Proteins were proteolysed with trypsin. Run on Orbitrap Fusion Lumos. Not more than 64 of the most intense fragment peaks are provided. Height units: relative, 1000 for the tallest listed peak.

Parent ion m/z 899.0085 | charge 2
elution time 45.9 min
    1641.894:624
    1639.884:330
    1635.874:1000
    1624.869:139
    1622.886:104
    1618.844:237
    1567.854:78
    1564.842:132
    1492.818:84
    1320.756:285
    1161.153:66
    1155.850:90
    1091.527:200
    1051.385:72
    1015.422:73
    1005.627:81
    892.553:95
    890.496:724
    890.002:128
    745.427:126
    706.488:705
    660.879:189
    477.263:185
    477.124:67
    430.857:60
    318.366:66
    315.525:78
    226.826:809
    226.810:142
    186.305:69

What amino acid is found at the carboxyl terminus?
Arginine [R].

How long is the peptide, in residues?
11 amino acid residues.

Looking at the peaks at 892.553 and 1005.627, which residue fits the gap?
They sit 113.074 apart, and that matches leucine or isoleucine (L/I) (residue mass 113.084).

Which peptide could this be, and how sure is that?
[+304.2071]-GDSNNLADK[+304.2071]VR - very strong

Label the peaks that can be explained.
477.263 b(2)+; 660.879 y(9)++; 706.488 y(3)+; 890.002 prec-H2O++; 890.496 prec-NH3++; 892.553 y(5)+; 1005.627 y(6)+; 1091.527 b(8)+; 1320.756 y(9)+; 1622.886 b(10)+

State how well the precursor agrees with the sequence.
The calculated m/z equals 899.0092; accordingly, the error equals -0.7 ppm.

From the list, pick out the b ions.
b2, b8 and b10.